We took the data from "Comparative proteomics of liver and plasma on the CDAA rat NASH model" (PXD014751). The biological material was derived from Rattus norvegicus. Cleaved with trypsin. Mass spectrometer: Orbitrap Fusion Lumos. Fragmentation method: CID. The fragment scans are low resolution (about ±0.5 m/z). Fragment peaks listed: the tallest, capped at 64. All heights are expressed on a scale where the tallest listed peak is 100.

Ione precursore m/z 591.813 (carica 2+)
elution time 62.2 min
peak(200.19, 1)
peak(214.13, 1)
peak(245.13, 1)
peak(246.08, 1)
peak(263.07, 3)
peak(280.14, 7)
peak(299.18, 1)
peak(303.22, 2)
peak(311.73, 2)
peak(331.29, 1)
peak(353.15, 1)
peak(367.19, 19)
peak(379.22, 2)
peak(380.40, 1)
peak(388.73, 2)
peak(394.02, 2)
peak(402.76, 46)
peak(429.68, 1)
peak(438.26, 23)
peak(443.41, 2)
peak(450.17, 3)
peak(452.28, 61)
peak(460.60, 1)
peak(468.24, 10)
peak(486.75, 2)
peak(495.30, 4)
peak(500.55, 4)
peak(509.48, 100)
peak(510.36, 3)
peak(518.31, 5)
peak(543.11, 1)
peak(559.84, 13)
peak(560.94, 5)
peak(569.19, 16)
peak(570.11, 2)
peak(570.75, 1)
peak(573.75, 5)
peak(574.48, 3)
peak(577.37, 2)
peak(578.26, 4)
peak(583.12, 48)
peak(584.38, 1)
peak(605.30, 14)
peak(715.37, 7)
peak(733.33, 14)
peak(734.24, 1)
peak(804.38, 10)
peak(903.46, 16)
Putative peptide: [+229.1629]-THHQAVNF (almost certain)
Monoisotopic mass: 1181.6144 Da
Cleavages seen: 6 of 7
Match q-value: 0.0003
Protein: Dihydropyrimidinase (Dpys, Q63150)
Position in protein: 418-425
Protein's organism: Rattus norvegicus
Specificity: one end was not made by the enzyme
Order not shown by the fragments: T1-H2
Fragment matches:
263.07	y2-NH3
280.14	y2
367.19	b4^2+
402.76	b5^2+
452.28	b6^2+
468.24	b2
509.48	b7^2+
578.26	y5
583.12	precursor-H2O^2+
605.30	b3
733.33	b4
734.24	b4 iso1
804.38	b5
903.46	b6